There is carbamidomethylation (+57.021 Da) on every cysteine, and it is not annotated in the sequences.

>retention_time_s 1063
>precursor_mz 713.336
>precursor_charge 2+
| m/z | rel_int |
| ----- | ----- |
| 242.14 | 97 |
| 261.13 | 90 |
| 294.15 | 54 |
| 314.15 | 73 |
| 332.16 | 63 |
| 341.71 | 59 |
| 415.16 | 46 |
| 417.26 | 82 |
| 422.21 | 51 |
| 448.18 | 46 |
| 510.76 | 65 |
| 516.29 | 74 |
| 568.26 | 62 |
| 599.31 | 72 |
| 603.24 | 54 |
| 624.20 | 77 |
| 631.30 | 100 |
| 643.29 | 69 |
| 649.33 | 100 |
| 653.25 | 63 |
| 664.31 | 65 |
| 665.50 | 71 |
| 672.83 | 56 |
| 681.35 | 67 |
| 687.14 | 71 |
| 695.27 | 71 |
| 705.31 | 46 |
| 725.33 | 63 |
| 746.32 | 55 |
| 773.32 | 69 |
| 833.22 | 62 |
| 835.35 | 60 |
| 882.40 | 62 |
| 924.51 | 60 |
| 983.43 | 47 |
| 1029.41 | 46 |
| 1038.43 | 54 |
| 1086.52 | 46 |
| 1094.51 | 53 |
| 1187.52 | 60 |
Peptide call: M(+15.99)ALLQQSESQM(+15.99)K
Certainty: 90%
Mods: oxidation on M1 and oxidation on M11
Molecular formula: C57H100N16O22S2
Calculated mass: 1424.6640 Da
Intensity explained: 18%
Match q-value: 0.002
Protein match: Moesin-like isoform X1 (LOC113091339, A0A6P6NVC3)
Location: 401-412
Interpreted peaks: 294.15 y2; 314.15 b3-H2O; 332.16 b3; 422.21 y3; 631.30 y11-NH3++; 835.35 y7-H2O; 1094.51 y9

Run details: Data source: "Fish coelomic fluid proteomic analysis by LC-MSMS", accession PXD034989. Digestion: trypsin. What were the spectra measured on? timsTOF Pro.